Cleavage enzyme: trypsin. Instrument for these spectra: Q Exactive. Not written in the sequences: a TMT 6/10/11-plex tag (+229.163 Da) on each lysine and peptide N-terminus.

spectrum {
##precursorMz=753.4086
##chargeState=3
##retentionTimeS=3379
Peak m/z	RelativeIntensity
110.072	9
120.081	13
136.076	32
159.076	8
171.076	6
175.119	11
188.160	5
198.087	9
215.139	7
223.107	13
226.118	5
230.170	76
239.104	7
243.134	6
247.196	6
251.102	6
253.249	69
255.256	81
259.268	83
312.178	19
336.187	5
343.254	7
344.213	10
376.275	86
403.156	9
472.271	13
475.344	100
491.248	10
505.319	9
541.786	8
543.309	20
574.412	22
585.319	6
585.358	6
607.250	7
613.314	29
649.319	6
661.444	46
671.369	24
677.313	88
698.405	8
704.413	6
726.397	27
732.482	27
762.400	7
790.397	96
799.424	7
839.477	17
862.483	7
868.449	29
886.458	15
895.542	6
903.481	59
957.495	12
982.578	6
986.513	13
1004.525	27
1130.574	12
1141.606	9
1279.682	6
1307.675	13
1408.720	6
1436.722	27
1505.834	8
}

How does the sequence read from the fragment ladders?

The 3+ precursor at m/z 753.4086 corresponds to a neutral mass of 2257.204 Da.

y ions, from the C-terminus, starting at water plus a proton (19.018):
y1 376.275: +357.257 = K(+229.16)
y2 475.344: +99.069 = V
y3 574.412: +99.068 = V
y4 661.444: +87.032 = S
y5 732.482: +71.038 = A
y6 895.542: +163.060 = Y
y7 982.578: +87.036 = S
The gap from the last y ion to the whole peptide (MH+) is 1275.63, which corresponds to an unassigned stretch

Stepping through the b ions from the N-terminus, beginning from a proton (1.007):
b1 344.213: +343.206 = N with the terminal +229.16
b2 491.248: +147.035 = M(+15.99)
b ion 677.313: +186.065 = a mass that would fit W, or A + D, or E + G
b ion 790.397: +113.084 = L/I
b ion 903.481: +113.084 = L/I
b ion 1004.525: +101.044 = T

The complement of y 982.578 lies 272.12 from b 1004.525: an unassigned stretch

From these steps alone: NM(+15.99){186.065}LLT{272.12}SYASVVK. Any L could be I.

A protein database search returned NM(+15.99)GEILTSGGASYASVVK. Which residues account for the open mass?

186.065 Da is GE, whose residues add up to 186.064.
272.12 Da is SGGA, whose residues add up to 272.112.
The whole peptide comes to 2257.203 Da, against 2257.204 measured.

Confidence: 0.99
Matched peaks: {"475.34": "y2", "790.40": "b5", "677.31": "b4", "376.28": "y1", "230.17": "intact tag", "903.48": "b6", "661.44": "y4", "136.08": "imm. Y", "613.31": "b4-CH4SO", "726.40": "y13-NH3++", "732.48": "y5", "1004.53": "b7", "574.41": "y3", "839.48": "b6-CH4SO", "886.46": "b6-NH3", "986.51": "b7-H2O", "223.11": "int. SY-CO", "1130.57": "b9-H2O", "491.25": "b2", "344.21": "b1", "1141.61": "b10-CH4SO", "159.08": "int. AS", "762.40": "a5", "215.14": "int. LT", "251.10": "int. SY", "982.58": "y7", "895.54": "y6", "649.32": "a4", "243.13": "int. EI"}